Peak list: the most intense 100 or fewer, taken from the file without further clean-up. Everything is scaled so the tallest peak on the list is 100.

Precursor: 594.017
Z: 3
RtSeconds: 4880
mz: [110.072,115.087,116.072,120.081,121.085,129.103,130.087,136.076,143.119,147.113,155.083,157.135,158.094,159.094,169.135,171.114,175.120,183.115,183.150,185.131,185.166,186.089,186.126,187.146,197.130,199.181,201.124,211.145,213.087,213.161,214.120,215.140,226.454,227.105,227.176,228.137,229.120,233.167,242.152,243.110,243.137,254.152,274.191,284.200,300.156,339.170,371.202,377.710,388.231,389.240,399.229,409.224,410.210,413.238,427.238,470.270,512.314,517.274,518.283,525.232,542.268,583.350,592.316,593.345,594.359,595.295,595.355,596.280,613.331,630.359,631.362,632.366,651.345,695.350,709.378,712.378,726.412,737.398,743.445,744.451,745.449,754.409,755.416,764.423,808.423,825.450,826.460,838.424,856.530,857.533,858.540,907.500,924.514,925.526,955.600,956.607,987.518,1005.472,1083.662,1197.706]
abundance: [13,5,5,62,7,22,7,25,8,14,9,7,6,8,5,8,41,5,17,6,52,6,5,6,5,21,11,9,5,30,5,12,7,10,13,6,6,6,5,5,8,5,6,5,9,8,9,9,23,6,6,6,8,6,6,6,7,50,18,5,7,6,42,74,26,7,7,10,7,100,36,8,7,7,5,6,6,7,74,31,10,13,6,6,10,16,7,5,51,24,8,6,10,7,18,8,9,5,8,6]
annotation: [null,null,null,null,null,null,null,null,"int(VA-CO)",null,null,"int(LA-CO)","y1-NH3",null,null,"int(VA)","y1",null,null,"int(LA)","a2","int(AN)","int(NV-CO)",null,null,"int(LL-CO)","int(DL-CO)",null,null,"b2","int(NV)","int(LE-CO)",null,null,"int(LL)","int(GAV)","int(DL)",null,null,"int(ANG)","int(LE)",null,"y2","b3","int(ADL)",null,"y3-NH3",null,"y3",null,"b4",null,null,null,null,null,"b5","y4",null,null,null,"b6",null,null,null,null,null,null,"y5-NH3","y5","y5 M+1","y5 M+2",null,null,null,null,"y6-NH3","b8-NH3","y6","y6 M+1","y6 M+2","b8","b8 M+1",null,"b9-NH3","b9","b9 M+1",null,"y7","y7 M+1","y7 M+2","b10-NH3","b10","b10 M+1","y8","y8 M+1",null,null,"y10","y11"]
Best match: LVADLANGAVLLLENVR, 99%
Mods: none; Monoisotopic mass: 1779.0254 Da; Matched intensity: 61%; Bonds covered: 15 of 16; Measured neutral mass: 1779.029 Da; Order not shown by the fragments: L1-V2

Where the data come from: The protein sample was treated with trypsin for digestion. Tandem mass spectra were obtained by HCD.